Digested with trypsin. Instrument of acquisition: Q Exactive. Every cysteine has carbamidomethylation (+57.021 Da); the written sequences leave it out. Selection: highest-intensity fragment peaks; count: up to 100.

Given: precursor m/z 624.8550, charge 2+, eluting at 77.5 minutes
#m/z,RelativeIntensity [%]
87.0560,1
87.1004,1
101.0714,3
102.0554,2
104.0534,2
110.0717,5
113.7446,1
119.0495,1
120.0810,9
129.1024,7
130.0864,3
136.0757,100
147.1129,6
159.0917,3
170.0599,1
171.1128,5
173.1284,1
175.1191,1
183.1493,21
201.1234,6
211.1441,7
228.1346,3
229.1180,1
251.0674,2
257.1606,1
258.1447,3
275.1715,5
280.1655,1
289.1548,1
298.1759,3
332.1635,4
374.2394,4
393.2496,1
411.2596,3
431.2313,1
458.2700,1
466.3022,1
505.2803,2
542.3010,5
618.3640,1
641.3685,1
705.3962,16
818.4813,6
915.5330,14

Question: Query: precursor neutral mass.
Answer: 1247.695 Da, where the mass equals 2 times (m/z − 1.00728).

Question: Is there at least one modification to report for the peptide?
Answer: No, nothing to report.

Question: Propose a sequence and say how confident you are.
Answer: IGYPISLMVQK
Probability correct: 99%

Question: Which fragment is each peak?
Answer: 147.1129 = y1, 275.1715 = y2, 374.2394 = y3, 505.2803 = y4, 618.3640 = y5, 705.3962 = y6, 818.4813 = y7, 915.5330 = y8, 458.2700 = y8^2, 171.1128 = b2, 431.2313 = b4, 129.1024 = y1-18, 130.0864 = y1-17, 257.1606 = y2-18, 258.1447 = y2-17, 173.1284 = IS-28 internal, 183.1493 = PI-28 internal, 201.1234 = IS internal, 211.1441 = PI internal, 228.1346 = VQ internal, 280.1655 = PIS-18 internal, 298.1759 = PIS internal, 332.1635 = SLM internal, 411.2596 = PISL internal, 542.3010 = PISLM internal, 641.3685 = PISLMV internal, 101.0714 = Imm-Q, 104.0534 = Imm-M, 136.0757 = Imm-Y

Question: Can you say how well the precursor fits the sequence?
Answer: m/z calculated: 624.8547. Resulting error: +0.5 ppm.